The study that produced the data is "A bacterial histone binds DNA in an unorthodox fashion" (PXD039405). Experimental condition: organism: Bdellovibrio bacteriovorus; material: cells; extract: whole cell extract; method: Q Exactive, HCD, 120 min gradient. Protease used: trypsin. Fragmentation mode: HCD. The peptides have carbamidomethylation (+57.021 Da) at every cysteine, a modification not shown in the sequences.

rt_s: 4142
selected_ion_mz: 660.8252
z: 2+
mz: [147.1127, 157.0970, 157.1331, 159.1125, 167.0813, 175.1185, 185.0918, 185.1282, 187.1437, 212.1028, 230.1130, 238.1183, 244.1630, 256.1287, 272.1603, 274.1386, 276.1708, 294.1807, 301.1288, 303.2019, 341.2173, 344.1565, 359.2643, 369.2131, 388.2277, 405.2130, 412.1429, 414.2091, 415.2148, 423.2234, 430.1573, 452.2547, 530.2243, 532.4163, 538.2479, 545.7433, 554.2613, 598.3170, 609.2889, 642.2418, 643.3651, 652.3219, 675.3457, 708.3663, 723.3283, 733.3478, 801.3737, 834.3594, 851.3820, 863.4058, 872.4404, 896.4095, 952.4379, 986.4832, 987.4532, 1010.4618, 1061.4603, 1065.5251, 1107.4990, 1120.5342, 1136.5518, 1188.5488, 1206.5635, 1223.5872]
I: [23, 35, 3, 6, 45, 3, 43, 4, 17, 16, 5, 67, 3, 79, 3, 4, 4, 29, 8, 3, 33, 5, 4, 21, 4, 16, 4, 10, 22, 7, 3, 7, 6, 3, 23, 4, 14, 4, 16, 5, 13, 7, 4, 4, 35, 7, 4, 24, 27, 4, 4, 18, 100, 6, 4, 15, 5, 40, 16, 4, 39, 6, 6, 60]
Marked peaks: 952.4379 [y(8)], 256.1287 [b(3)], 238.1183 [b(3)-H2O], 1223.5872 [y(11)], 167.0813 [b(2)-H2O], 185.0918 [b(2)], 1065.5251 [y(9)], 1136.5518 [y(10)], 157.0970 [a(2)], 723.3283 [y(6)], 341.2173 [a(4)], 294.1807 [y(2)], 851.3820 [y(7)], 834.3594 [y(7)-NH3], 147.1127 [y(1)], 538.2479 [y(4)], 369.2131 [b(4)], 405.2130 [y(3)-H2O], 609.2889 [y(5)], 212.1028 [internal TQ-H2O], 423.2234 [y(3)], 452.2547 [b(5)-H2O], 1206.5635 [y(11)-NH3], 344.1565 [internal TQN], 230.1130 [internal TQ], 185.1282 [internal AL], 598.3170 [b(6)], 276.1708 [y(2)-H2O], 430.1573 [internal NADE], 272.1603 [internal SAL], 157.1331 [internal AL-CO]
Suggested sequence: PSALTQNADEFK [very strong, 99%]
Modifications: none
Formula: C57H89N15O21
Calculated monoisotopic mass: 1319.6357 Da
Mass error: +0.1 ppm
Explained intensity: 77%
Cleavages seen: 11 of 11
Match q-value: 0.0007
Organism: Bdellovibrio bacteriovorus
Residues the ladder does not order: none